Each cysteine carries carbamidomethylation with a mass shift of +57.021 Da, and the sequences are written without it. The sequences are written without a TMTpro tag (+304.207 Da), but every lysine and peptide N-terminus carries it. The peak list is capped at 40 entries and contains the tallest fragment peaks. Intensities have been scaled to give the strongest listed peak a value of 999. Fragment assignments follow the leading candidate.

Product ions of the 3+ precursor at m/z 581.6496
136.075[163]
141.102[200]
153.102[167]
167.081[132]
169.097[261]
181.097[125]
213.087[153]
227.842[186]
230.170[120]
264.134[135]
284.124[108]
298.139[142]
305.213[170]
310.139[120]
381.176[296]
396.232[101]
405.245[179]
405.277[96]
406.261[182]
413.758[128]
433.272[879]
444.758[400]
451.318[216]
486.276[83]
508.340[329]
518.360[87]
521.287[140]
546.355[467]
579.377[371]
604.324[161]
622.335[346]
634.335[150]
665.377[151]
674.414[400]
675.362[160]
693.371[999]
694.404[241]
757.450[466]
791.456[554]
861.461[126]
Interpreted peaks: 433.272 b1, 791.456 y5, 546.355 b2, 757.450 b4-H3PO4, 674.414 b3, 444.758 y6 2+, 579.377 y3, 508.340 y2, 381.176 internal PPDA, 694.404 y4, 451.318 y1, 305.213 cleaved tag, 213.087 internal PD, 310.139 internal PPD, 284.124 internal PDA, 396.232 y5 2+, 405.277 a1, 518.360 a2, 486.276 y7-H3PO4 2+
Best match: QIQT(ph)PPDAGK
ID confidence: very strong, 99%
Modified residues: phosphorylation on T4
Monoisotopic mass: 1741.9261 Da
Share of listed intensity explained: 56%
Backbone bonds with an ion: 9 of 9
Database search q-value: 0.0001
Protein: Transcription initiation factor TFIID subunit 3 (TAF3, Q5VWG9)
Residues: 361-370
Observed mass: 1741.927 Da
Residues whose order the peaks leave open: none

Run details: This sample is of Homo sapiens origin. Recorded for this sample: method: TMTpro 18-plex, Orbitrap HCD MS2. Digestion protease: trypsin. Which fragmentation method? HCD.